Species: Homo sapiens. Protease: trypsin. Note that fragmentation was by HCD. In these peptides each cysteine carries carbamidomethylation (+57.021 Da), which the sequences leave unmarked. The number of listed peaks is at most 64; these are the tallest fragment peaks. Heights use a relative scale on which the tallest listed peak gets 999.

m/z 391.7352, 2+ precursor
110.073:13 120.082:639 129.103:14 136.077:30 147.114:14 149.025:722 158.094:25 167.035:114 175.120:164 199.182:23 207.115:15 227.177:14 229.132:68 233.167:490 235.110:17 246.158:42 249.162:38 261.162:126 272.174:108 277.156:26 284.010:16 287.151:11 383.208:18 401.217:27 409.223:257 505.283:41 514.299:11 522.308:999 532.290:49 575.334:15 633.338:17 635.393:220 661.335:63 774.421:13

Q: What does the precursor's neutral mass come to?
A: Neutral mass = 2 × (m/z − 1.00728) = 781.456 Da.

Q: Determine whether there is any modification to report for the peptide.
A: Modifications to report: none.

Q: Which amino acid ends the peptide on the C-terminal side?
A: Arginine, i.e. R.

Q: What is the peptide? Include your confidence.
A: FLLYAR
Estimated probability: 0.99

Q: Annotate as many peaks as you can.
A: imm. F 120.082; imm. Y 136.077; y1-NH3 158.094; y1 175.120; internal-LL-CO 199.182; internal-YA-CO 207.115; internal-LL 227.177; y2-NH3 229.132; a2 233.167; internal-YA 235.110; y2 246.158; internal-LY-CO 249.162; b2 261.162; internal-LY 277.156; y3 409.223; y4-NH3 505.283; y4 522.308; y5 635.393

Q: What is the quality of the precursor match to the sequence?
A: Calculated m/z: 391.7316; error: +9.2 ppm.

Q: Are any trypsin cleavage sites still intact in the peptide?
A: No, none.

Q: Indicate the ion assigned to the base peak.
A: Ion: y4. m/z: 522.308. Corresponds to the last 4 residues (LYAR), charge 1+.

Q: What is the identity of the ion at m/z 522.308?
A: The peak at m/z 522.308 is y4: the last 4 residues (LYAR), charge 1+.